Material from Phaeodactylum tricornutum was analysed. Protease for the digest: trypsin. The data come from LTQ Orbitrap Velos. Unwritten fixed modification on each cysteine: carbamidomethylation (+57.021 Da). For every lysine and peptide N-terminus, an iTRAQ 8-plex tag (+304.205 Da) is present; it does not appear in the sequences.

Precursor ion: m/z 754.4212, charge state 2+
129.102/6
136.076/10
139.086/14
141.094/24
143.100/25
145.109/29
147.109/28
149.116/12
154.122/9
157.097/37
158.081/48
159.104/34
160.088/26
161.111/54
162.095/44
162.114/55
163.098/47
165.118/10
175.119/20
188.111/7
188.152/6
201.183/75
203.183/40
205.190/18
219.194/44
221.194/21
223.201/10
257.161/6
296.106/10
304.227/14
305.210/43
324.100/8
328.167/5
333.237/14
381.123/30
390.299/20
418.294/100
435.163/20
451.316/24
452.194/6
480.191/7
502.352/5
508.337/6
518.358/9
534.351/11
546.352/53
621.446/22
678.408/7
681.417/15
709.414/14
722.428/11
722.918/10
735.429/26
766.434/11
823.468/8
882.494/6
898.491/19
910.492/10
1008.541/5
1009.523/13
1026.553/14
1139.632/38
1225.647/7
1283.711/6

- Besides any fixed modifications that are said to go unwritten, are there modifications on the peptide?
  Yes. Reportable: oxidation on M7.

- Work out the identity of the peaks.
  y1 451.316
b1 418.294
b2 546.352
b3 709.414
b4 766.434
b6 910.492
y2-CH4SO 534.351
y4-CH4SO 678.408
y5-CH4SO 735.429
y6-CH4SO 898.491
y7-CH4SO 1026.553
a1 390.299
a2 518.358
a3 681.417
a6 882.494
immonium Y 136.076
intact tag 305.210

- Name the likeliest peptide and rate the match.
  IQYGGSM[Oxidation]K
Assignment confidence: 99%
Other candidates: none

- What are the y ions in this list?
  y1.

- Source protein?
  Triosephosphate isomerase (PTTT1_LOCUS40567, A0A8J9T2Y1), residues 225 to 232.